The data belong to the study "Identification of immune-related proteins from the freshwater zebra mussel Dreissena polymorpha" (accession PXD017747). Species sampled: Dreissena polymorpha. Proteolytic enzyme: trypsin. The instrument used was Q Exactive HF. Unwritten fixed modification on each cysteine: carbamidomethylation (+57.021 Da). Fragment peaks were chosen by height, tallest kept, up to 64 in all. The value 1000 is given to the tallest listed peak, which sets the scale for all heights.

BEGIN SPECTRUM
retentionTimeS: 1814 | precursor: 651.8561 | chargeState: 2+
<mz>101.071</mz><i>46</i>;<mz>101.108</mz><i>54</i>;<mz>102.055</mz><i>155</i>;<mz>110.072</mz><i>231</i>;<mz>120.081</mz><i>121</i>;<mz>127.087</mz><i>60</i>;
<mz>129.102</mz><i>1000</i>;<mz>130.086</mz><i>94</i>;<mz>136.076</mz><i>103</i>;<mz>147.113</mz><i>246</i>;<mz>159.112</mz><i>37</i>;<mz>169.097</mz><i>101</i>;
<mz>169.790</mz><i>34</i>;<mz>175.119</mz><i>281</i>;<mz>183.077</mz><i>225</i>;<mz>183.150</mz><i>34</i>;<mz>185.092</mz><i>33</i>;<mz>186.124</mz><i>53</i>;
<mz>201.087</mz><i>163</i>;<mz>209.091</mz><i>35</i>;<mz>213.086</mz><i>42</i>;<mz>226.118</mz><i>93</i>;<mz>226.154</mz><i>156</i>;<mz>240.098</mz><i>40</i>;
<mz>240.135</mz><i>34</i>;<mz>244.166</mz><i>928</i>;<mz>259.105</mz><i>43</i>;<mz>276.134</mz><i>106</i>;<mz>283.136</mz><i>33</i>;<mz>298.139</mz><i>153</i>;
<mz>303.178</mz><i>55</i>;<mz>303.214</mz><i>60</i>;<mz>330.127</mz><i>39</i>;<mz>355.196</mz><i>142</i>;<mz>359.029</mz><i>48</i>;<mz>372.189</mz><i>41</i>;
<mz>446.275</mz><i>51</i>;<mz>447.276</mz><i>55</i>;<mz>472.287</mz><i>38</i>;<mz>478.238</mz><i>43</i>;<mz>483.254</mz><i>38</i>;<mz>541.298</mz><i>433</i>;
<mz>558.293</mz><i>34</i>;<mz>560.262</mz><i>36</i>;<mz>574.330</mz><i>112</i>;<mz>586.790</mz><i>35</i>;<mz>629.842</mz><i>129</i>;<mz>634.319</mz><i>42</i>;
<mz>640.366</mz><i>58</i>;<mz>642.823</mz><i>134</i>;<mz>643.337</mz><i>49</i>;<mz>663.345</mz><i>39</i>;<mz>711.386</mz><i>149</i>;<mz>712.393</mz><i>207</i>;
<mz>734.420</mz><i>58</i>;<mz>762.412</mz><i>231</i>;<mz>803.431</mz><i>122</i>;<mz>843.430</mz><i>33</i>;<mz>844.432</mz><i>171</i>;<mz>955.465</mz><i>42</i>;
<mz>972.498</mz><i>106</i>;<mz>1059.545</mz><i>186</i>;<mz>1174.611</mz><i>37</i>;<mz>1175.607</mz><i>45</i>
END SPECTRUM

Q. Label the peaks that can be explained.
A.
y1 147.113
y2 244.166
y5 541.298
y6 640.366
y7 803.431
y11 1174.611
b6 663.345
b7 762.412
b10 1059.545
y1-H2O 129.102
y1-NH3 130.086
y2-H2O 226.154
y3-H2O 355.196
b5-NH3 483.254
a1 101.108
a7 734.420
prec-NH3(2+) 643.337
SGN internal 259.105
PAE internal 298.139
SGNI internal 372.189
imm E 102.055
imm Y 136.076
y11 iso1 1175.607

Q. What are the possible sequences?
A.
* KSGNIYVPAEPK (confident, 98%)

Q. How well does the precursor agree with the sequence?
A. Calculated m/z 651.8563 implies an error of -0.2 ppm.

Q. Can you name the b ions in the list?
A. b6, b7 and b10.

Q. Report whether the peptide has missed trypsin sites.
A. 1 left uncut: after K1.